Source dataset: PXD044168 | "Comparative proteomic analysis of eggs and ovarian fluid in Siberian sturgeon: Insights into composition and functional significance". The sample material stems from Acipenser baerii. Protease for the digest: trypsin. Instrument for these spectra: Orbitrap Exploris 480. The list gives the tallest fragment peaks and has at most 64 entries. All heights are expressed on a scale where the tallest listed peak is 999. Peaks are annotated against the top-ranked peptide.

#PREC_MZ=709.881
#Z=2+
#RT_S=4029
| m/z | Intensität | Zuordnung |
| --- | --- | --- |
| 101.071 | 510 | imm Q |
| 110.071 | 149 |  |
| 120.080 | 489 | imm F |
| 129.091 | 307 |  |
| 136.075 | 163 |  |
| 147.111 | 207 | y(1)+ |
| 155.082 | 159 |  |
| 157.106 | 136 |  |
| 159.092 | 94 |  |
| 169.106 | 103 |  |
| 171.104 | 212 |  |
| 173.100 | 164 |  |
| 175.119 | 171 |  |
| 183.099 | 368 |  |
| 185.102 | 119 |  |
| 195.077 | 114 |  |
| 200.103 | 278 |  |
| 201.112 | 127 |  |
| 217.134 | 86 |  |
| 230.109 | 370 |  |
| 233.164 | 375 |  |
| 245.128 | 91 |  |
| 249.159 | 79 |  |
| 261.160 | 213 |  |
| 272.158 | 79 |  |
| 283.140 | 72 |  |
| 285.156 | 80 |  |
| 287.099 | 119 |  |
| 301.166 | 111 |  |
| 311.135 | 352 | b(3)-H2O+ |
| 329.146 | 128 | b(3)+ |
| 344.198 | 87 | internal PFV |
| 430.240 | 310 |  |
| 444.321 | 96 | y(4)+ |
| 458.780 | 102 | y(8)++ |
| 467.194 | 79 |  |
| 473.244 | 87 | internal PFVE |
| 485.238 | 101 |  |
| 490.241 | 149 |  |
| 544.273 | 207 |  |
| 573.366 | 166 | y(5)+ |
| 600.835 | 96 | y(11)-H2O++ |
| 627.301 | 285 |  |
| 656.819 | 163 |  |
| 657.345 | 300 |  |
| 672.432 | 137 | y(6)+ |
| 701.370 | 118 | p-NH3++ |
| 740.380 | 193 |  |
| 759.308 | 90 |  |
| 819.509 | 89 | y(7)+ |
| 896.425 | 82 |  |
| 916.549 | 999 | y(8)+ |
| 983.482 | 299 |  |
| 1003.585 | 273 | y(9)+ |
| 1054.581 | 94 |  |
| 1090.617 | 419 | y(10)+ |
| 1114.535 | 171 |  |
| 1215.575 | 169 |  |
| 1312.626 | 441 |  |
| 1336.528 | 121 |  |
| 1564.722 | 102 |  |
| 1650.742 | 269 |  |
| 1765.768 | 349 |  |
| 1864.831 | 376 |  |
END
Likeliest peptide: EAQSSPFVEALLK
Probability correct: 99%
Mods: none; Intensity explained: 33%; Bond coverage: 8 of 12; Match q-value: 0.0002; Stretches of unproven order: E1-Q3, A10-L12